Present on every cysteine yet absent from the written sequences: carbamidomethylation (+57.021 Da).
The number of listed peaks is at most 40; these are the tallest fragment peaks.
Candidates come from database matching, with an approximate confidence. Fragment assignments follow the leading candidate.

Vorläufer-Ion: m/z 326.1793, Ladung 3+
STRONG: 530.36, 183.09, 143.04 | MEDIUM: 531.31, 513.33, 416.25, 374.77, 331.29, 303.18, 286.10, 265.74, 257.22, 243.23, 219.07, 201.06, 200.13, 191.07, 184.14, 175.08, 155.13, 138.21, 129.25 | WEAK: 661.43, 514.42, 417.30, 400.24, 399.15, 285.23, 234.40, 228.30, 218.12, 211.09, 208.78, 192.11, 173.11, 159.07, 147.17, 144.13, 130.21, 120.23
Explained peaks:
175.08: y1
303.18: y2
416.25: y3
208.78: y3 2+
530.36: y4
265.74: y4 2+
661.43: y5
331.29: y5 2+
374.77: y6 2+
285.23: y2-H2O
286.10: y2-NH3
399.15: y3-NH3
513.33: y4-NH3
211.09: b2-H2O
201.06: a2
417.30: y3 isotope
514.42: y4-NH3 isotope
531.31: y4 isotope
Likeliest peptide: EVSMNIKR
Estimated confidence: near certain, 99%
Competing matches: -
Molecular formula: C40H73N13O13S
Calculated monoisotopic mass: 975.5172 Da
Cleavages seen: 6 of 7
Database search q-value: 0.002
Species: Methylorubrum extorquens
Observed mass: 975.516 Da
Order not shown by the fragments: E1-V2

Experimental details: The sample derives from Methylorubrum extorquens PA1. Protease used: trypsin. Spectra from Orbitrap Fusion, fragmentation method HCD. Low-resolution MS/MS; allow 0.5 m/z on fragment masses.